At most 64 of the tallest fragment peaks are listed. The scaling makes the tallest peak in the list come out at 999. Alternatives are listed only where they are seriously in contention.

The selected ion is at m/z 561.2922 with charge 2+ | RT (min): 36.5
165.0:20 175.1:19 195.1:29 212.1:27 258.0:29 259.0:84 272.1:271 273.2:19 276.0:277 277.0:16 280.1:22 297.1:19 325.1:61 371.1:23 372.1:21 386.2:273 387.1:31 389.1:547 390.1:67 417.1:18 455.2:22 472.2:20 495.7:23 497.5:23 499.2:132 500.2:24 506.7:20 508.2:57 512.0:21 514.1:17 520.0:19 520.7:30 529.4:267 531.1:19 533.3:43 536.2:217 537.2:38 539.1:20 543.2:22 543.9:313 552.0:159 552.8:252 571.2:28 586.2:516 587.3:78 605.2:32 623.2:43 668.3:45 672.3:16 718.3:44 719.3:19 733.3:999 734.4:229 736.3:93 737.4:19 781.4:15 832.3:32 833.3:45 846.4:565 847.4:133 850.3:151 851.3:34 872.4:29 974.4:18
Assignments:
m/z 272.1: y(2)+ +PR
m/z 386.2: y(3)+ +N
m/z 499.2: y(4)+ +L
m/z 586.2: y(5)+ +S
m/z 733.3: y(6)+ +F
m/z 846.4: y(7)+ +L
m/z 276.0: b(2)+ +M(ox)Q
m/z 389.1: b(3)+ +L
m/z 536.2: b(4)+ +F
m/z 623.2: b(5)+ +S
m/z 736.3: b(6)+ +L
m/z 850.3: b(7)+ +N
m/z 258.0: b(2)-H2O+
m/z 259.0: b(2)-NH3+
m/z 371.1: b(3)-H2O+
m/z 605.2: b(5)-H2O+
m/z 718.3: b(6)-H2O+
m/z 832.3: b(7)-H2O+
m/z 833.3: b(7)-NH3+
m/z 508.2: a(4)+
m/z 552.0: precursor-H2O++
m/z 387.1: y(3)+ iso1
m/z 390.1: b(3)+ iso1
m/z 500.2: y(4)+ iso1
m/z 537.2: b(4)+ iso1
m/z 587.3: y(5)+ iso1
m/z 734.4: y(6)+ iso1
m/z 737.4: b(6)+ iso1
m/z 847.4: y(7)+ iso1
m/z 851.3: b(7)+ iso1
ID: M(ox)QLFSLNPR (secure)
Chemical formula: C49H80N14O14S; Monoisotopic mass: 1120.5699 Da; Explained intensity: 77%; Bonds covered: 6 of 8; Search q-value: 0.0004

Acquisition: Synthetic tryptic peptides representing human proteins were made in pools of about 1,000 peptides and measured by LC-MS/MS. Runs differ by peptide pool and by fragmentation method (HCD, CID, ETD, EThCD), to build a spectral library for deep-learning spectrum prediction. The sample: run type: standard; material: synthetic tryptic peptide pool. Setup: Orbitrap Fusion ETD, CID. Fragment tolerance: 0.5 m/z. Sample: chemically synthesised peptides.